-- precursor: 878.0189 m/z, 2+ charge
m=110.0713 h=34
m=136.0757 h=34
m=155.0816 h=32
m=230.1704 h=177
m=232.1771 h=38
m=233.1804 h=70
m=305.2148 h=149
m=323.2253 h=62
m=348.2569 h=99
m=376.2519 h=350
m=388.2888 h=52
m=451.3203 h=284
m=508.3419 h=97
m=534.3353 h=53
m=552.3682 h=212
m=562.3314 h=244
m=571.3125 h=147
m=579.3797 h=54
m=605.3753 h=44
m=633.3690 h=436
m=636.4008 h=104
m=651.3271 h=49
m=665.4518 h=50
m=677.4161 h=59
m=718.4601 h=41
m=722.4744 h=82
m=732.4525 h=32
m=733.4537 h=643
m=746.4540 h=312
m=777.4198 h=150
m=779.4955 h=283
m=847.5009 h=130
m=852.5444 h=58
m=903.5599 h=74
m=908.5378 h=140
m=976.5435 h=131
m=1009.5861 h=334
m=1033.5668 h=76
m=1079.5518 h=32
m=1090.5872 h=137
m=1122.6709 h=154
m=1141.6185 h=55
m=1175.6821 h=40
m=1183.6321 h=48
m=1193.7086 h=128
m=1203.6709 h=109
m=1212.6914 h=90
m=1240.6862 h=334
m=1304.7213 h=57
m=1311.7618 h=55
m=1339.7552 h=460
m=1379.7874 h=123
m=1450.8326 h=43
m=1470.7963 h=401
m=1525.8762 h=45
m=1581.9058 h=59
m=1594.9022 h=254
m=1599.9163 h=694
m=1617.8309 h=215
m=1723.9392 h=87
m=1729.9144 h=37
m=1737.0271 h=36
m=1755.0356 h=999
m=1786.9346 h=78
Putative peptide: (tmtpro)-AWAITEGGITK(tmtpro)
Posterior probability: 99%
Modifications: a TMTpro tag on the N-terminus and a TMTpro tag on K11; Formula: C68[13C]14H133N15[15N]4O22; Theoretical neutral mass: 1754.0224 Da; Backbone bonds with an ion: 10 of 10; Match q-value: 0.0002; From protein: Tripartite motif-containing 9 (Trim9, A0A8I6A649); Species: Rattus norvegicus
Fragment assignments: p 1755.0356 | b3 633.3690 | b1 376.2519 | y7 1009.5861 | b4 746.4540 | y1 451.3203 | y5 779.4955 | b2 562.3314 | y2 552.3682 | y8 1122.6709 | intact tag 305.2148 | y6 908.5378 | b8 1090.5872 | b6 976.5435 | b5 847.5009 | y9 1193.7086 | y10 1379.7874 | b9 1203.6709 | a1 348.2569 | y4 722.4744 | b7 1033.5668 | b10 1304.7213 | a2 534.3353 | y3 665.4518 | a3 605.3753 | a4 718.4601 | a9 1175.6821
Further peaks fit a co-eluting peptide: (tmtpro)-K(tmtpro)DC(cam)EVVMM(ox)IGLPGAGK(tmtpro) (3+, m/z 878.49): y2 508.3419 | y3 579.3797 | y4 636.4008 | y5 733.4537 | b2 852.5444 | y7 903.5599 | b4 1141.6185 | b5 1240.6862 | b6 1339.7552 | b7 1470.7963 | b8 1617.8309

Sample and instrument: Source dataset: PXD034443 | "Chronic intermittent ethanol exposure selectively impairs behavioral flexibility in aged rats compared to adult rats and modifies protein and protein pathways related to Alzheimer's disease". Sample organism: Rattus norvegicus. The sample: material: hippocampus; time: young adult (8 weeks old at start); tmt mix: ethanol gavage and water gavage rats; fraction: 11. Cleaved with trypsin. MS instrument: Q Exactive HF.